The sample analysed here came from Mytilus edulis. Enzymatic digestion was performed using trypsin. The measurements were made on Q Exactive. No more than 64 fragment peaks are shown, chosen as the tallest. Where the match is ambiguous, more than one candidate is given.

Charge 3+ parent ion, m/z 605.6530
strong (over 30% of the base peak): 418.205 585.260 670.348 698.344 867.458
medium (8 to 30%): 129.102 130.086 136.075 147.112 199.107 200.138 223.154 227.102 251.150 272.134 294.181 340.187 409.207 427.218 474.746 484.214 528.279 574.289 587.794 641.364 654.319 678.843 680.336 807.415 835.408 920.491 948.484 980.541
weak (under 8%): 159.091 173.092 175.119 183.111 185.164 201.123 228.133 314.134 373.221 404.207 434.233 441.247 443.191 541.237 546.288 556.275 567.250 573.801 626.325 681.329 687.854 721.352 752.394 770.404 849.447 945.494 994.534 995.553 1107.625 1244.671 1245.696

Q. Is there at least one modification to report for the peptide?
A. None.

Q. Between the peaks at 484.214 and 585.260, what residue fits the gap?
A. Gap of 101.046 observed, consistent with residue mass 101.048 for threonine (T).

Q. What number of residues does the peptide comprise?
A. It contains 15 residues.

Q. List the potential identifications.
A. RDPDTIHLPELSFFK (prob. 0.99)

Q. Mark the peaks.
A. 147.112 = y1 | 294.181 = y2 | 441.247 = y3 | 528.279 = y4 | 641.364 = y5 | 770.404 = y6 | 867.458 = y7 | 434.233 = y7++ | 980.541 = y8 | 272.134 = b2 | 484.214 = b4 | 585.260 = b5 | 698.344 = b6 | 835.408 = b7 | 418.205 = b7++ | 948.484 = b8 | 474.746 = b8++ | 587.794 = b10++ | 687.854 = b12++ | 129.102 = y1-H2O | 130.086 = y1-NH3 | 752.394 = y6-H2O | 849.447 = y7-H2O | 567.250 = b5-H2O | 680.336 = b6-H2O | 678.843 = b12-H2O++ | 670.348 = a6 | 920.491 = a8 | 183.111 = internal LS-H2O | 199.107 = internal PE-CO | 201.123 = internal LS | 223.154 = internal IH-CO | 227.102 = internal PE | 251.150 = internal IH | 314.134 = internal PDT | 340.187 = internal LPE | 427.218 = internal PDTI | 574.289 = internal PELSF | 721.352 = internal PELSFF

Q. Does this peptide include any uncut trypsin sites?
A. The enzyme failed to cut after R1, giving a count of 1.

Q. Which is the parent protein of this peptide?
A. ST13 (MEDL_22120, A0A8S3RF16), residues 18 to 32; it is shared, with other genes numbering 1.